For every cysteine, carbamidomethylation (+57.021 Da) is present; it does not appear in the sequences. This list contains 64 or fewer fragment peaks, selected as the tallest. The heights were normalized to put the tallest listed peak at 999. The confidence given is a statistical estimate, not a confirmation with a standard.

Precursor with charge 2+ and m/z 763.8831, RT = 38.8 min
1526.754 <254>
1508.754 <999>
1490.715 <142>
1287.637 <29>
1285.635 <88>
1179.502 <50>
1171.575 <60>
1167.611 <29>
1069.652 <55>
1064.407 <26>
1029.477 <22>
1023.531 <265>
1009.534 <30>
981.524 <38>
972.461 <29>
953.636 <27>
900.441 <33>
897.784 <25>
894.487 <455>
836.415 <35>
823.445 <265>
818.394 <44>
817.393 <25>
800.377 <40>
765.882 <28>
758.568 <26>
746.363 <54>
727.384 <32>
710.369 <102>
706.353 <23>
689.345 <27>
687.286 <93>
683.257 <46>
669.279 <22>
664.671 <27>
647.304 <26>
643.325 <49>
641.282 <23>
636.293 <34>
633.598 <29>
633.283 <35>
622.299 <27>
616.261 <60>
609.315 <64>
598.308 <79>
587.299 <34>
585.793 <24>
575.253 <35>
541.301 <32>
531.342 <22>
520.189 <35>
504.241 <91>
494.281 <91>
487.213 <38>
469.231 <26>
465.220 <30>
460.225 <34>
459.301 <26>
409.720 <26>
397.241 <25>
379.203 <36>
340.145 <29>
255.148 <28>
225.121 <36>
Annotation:
894.487,y8
1023.531,y9
823.445,y7
1526.754,p
710.369,y6
687.286,b6-NH3
504.241,b4
1285.635,y11
609.315,y5
616.261,b5-NH3
1179.502,b10-NH3
643.325,y11++
800.377,b7-NH3
487.213,b4-NH3
225.121,b2-NH3
633.283,b5
900.441,b8-H2O
340.145,b3-NH3
817.393,b7
585.793,y10++
Best match: QLDFEALTDYLAK [99%]
Elemental formula: C70H107N15O23; Mass error: -9.7 ppm; Intensity explained: 45%; Backbone bonds with an ion: 7 of 12; Observed mass: 1525.752 Da; Stretches of unproven order: Q1-L2, D9-K13

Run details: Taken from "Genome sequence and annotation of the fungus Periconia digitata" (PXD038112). Material from Periconia digitata was analysed. The peptides come from proteins digested with trypsin. The data come from timsTOF Pro.